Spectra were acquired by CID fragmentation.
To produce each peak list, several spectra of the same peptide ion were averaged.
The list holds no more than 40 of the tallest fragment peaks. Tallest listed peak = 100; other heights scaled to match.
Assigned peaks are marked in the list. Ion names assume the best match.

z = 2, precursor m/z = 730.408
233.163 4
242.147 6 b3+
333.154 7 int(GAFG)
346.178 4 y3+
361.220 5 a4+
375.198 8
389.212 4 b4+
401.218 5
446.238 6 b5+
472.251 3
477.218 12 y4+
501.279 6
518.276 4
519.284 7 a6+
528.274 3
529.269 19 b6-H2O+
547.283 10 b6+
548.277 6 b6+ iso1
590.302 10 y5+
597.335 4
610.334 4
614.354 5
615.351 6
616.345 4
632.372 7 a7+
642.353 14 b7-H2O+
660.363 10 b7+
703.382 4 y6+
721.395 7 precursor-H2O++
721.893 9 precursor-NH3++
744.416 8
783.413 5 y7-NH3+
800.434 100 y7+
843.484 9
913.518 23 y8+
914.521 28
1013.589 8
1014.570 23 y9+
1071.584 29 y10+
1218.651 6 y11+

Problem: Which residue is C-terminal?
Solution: Arginine, written R.

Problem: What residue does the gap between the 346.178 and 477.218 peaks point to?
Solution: The separation is 131.040, consistent with methionine (M) at residue mass 131.040.

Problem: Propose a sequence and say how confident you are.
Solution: IGAFGTLPLLMGNR
Confidence: 99%
Alternative assignments: none in contention